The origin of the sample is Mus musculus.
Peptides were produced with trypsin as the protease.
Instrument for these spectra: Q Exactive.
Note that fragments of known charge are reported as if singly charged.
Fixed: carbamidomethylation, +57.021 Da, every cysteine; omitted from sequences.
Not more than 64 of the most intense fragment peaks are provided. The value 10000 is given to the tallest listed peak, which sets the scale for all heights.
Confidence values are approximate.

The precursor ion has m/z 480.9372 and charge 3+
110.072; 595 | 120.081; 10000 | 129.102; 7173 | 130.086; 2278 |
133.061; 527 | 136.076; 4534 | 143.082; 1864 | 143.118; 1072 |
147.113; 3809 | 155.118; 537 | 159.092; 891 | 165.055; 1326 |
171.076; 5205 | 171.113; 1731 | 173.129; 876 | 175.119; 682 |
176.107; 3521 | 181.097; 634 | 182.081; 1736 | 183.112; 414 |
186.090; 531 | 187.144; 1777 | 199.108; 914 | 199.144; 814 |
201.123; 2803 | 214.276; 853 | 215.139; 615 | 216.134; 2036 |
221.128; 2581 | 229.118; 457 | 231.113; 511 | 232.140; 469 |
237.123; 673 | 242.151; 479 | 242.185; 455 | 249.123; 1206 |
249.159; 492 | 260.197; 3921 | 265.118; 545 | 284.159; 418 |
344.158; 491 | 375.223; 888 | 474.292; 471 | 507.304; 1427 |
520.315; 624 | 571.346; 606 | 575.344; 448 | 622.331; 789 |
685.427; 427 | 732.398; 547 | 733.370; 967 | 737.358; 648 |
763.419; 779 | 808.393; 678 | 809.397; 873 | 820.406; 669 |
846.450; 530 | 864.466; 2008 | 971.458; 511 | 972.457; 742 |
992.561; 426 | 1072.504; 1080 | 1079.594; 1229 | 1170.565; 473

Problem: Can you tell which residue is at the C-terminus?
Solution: Lysine, K.

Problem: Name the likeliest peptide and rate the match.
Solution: FTISKTSTTVDLK (high)

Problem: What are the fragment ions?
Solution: y1 (147.113); y2 (260.197); y3 (375.223); y4 (474.292); y5 (575.344); y7 (763.419); y8 (864.466); y9 (992.561); y10 (1079.594); b2 (249.123); y1-H2O (129.102); y1-NH3 (130.086); y2-H2O (242.185); y8-H2O (846.450); b2-H2O (231.113); a2 (221.128); imm F (120.081)

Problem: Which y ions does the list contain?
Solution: y1, y2, y3, y4, y5, y7, y8, y9 and y10.